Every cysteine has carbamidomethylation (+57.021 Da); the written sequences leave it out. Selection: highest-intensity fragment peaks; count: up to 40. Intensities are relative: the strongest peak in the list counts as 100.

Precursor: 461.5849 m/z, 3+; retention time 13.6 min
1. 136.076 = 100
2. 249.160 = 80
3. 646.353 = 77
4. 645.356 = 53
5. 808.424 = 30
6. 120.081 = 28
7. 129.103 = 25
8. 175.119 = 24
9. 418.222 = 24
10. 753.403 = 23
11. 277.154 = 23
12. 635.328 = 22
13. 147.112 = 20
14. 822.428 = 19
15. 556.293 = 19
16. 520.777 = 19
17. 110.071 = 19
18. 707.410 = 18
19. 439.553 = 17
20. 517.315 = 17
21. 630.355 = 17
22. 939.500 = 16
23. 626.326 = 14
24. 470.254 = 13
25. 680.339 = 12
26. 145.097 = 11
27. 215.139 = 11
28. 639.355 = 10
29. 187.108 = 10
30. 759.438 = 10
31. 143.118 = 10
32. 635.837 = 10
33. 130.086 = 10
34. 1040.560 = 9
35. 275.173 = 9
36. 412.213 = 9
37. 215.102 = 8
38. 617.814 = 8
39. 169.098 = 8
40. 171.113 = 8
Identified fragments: y1 +R = 175.12, y5 = 639.36, y6 +N = 753.40, y8 +SV = 939.50, y8 2+ = 470.25, y9 +T = 1040.56, y9 2+ = 520.78, y10 2+ +A = 556.29, y12 2+ +GT = 635.33, b2 +LG = 171.11, b7 = 630.36, y7-NH3 2+ = 418.22, y12-H2O 2+ = 626.33, a2 = 143.12, immonium H = 110.07
Top hit: LGTATSVNHDLVR
Conf.: almost certain, 99%
Alternatives: none
Modifications: none
Elemental formula: C58H99N19O20
Theoretical neutral mass: 1381.7314 Da
Mass error: +1.1 ppm
Explained intensity: 28%
Observed mass: 1381.733 Da
Residues whose order the peaks leave open: S6-V7, H9-V12

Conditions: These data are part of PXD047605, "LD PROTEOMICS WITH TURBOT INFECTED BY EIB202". The sample originates from Scophthalmus maximus. Sample conditions: material: liver lipid droplets; time: 48 hours post-injection; treatment: PBS injection (control). Proteins were cut into peptides with trypsin. Fragmentation was carried out by HCD, with Q Exactive HF as the instrument.